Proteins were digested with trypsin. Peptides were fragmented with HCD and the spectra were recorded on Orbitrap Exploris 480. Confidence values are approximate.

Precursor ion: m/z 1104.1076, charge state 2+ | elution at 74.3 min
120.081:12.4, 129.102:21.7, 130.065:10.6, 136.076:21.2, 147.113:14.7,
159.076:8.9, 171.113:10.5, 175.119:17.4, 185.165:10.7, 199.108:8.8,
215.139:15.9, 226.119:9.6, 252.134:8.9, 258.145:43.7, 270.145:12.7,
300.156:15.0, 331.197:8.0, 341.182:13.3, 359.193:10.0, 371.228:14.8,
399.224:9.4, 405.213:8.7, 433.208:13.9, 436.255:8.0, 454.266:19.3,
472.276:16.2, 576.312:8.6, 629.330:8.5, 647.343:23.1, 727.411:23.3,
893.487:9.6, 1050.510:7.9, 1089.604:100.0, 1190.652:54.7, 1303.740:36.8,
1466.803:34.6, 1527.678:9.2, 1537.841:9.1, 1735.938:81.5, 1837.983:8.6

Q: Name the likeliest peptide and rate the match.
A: TGVLTPTAYLTPVFVAGSTVGR [0.99]

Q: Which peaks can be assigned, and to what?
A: 120.081 -> F immonium | 136.076 -> Y immonium | 159.076 -> b2 | 171.113 -> internal VA | 175.119 -> y1 | 199.108 -> internal TP | 215.139 -> internal LT | 252.134 -> internal PTA-H2O | 258.145 -> b3 | 270.145 -> internal PTA | 300.156 -> internal TPT | 371.228 -> b4 | 433.208 -> internal PTAY | 454.266 -> b5-H2O | 472.276 -> b5 | 576.312 -> y6 | 629.330 -> y7-H2O | 647.343 -> y7 | 893.487 -> y9 | 1089.604 -> y11 | 1190.652 -> y12 | 1303.740 -> y13 | 1466.803 -> y14 | 1537.841 -> y15 | 1735.938 -> y17

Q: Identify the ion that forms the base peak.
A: Assignment for m/z 1089.604: y11, i.e. the last 11 residues (PVFVAGSTVGR), charge 1+.

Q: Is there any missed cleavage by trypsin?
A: No missed sites.

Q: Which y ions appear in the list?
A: y1, y6, y7, y9, y11, y12, y13, y14, y15 and y17.